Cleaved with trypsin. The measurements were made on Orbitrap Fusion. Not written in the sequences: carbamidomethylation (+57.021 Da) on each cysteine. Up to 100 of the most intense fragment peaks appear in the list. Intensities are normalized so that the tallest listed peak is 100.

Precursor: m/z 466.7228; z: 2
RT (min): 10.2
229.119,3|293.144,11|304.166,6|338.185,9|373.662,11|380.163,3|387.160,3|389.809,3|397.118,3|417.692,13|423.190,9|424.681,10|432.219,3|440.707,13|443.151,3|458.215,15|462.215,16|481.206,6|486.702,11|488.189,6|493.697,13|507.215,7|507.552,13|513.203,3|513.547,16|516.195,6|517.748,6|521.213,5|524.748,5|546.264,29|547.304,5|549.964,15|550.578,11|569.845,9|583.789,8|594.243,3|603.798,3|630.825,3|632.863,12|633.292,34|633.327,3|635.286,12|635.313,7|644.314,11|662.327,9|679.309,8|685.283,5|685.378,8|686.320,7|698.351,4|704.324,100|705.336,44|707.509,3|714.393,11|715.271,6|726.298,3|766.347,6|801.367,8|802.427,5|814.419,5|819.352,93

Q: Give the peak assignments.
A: 304.166 [y2 +ER] | 432.219 [y3 +Q] | 546.264 [y4 +N] | 633.292 [y5 +S] | 704.324 [y6 +A] | 819.352 [y7 +D] | 229.119 [b2 +ID] | 686.320 [y6-H2O] | 458.215 [parent-NH3^2]

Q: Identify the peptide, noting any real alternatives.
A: IDASNQER, 0.99